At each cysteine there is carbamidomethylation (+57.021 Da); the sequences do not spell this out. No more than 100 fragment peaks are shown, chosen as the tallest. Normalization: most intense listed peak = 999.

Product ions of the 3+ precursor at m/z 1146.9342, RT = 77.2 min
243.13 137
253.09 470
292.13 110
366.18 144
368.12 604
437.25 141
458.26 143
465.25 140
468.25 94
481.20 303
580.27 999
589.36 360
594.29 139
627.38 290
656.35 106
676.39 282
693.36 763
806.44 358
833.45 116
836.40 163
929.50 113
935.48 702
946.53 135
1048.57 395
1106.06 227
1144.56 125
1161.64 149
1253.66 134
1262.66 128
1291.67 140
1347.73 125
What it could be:
  LVDHDIIEILETKHTVEQNMYQLSKELSI	90%
Elemental formula: C152H248N38O50S
Mass error: +1.6 ppm
Cleavages seen: 9 of 28
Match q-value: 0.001
Protein: ATP-dependent 6-phosphofructokinase (pfkA, O34529)
Residues: 291-319
Taxon: Bacillus subtilis
Order taken from the database: L1-H4, E11-L23, K25-I29
Matched peaks:
- internal-IE, 243.13
- internal-DH, 253.09
- internal-YQ, 292.13
- internal-HDI, 366.18
- internal-DHD, 368.12
- a4, 437.25
- internal-LSKE, 458.26
- b4, 465.25
- b8²⁺, 468.25
- internal-DHDI, 481.20
- b5, 580.27
- y5, 589.36
- y6, 676.39
- b6, 693.36
- b7, 806.44
- b8, 935.48
- b9, 1048.57
- b19-NH3²⁺, 1106.06
- b10, 1161.64

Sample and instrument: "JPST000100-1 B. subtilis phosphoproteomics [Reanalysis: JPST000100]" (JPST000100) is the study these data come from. The origin of the sample is Bacillus subtilis. Recorded for this sample: extract: phosphopeptide enrichment. The peptides result from digestion with trypsin. Mass spectrometer: TripleTOF 5600.